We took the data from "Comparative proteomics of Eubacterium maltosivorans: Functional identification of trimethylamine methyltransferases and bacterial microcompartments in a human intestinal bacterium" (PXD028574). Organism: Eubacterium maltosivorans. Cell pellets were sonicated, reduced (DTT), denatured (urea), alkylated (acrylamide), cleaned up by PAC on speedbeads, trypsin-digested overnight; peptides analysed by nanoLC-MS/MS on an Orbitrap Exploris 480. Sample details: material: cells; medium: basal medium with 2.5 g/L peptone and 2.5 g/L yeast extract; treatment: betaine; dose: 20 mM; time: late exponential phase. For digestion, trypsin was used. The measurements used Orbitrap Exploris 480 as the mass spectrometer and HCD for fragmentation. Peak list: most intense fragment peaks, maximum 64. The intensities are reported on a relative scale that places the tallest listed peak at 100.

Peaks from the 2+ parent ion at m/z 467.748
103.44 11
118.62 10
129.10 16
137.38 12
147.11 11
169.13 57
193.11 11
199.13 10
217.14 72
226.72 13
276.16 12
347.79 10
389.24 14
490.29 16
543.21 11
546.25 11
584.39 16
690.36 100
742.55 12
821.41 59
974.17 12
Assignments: 147.11 [y1], 276.16 [y2], 389.24 [y3], 490.29 [y4], 690.36 [y6], 821.41 [y7], 546.25 [b5], 129.10 [y1-H2O], 217.14 [a2]
Best candidate: IMAETLEK
Estimated confidence: 0.99
Formula: C40H71N9O14S | Share of listed intensity explained: 63% | Bonds covered: 6 of 7